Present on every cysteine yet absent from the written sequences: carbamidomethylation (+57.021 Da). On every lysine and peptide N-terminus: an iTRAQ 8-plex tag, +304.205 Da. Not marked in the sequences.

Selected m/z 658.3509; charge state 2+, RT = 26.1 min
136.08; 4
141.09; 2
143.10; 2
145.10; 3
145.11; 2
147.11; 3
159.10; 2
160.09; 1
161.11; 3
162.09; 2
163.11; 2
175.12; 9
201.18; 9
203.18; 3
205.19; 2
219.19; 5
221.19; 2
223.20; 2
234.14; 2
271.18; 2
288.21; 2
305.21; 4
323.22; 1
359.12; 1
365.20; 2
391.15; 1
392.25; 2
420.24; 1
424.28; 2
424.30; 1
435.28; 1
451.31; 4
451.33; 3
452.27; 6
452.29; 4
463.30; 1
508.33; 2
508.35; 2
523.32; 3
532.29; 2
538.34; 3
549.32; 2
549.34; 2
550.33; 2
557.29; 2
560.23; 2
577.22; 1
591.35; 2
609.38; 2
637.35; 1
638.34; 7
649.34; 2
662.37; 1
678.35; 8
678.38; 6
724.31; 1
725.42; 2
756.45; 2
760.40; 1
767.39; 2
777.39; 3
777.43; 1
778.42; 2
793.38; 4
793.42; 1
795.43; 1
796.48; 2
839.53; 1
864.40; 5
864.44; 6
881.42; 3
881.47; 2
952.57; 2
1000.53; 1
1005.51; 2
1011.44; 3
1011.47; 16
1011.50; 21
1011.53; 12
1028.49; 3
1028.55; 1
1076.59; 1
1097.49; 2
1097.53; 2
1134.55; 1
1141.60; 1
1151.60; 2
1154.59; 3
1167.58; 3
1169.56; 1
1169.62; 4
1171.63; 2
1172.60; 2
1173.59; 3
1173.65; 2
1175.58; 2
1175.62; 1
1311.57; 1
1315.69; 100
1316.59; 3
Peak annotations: 175.12 (y1), 288.21 (y2), 435.28 (y3), 549.32 (y4), 678.35 (y5), 793.38 (y6), 452.29 (b1), 523.32 (b2), 638.34 (b3), 767.39 (b4), 881.42 (b5), 1028.49 (b6), 1141.60 (b7), 271.18 (y2-NH3), 532.29 (y4-NH3), 864.40 (b5-NH3), 1011.47 (b6-NH3), 424.28 (a1), 649.34 (precursor-H2O++)
Putative IDs:
1) FADENFIR, 99%
Modified residues: only the fixed ones
Elemental formula: C53[13C]7H90N15[15N]O17
Precursor mass error: -0.2 ppm
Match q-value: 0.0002
Source protein: Peptidyl-prolyl cis-trans isomerase (Ahy_A09g041385, A0A445BCL3)
Protein's organism: Arachis hypogaea
Neutral mass: 1314.687 Da
Residues the ladder does not order: none

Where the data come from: Source species: Arachis hypogaea. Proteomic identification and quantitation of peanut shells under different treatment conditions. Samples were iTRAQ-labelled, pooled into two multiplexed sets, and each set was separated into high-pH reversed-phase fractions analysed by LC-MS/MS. Conditions of this sample: run type: fraction series; material: shell; extract: high-pH reversed-phase peptide fraction; itraq channels: mixed treatment conditions. The peptides come from proteins digested with trypsin. Which instrument? TripleTOF 5600.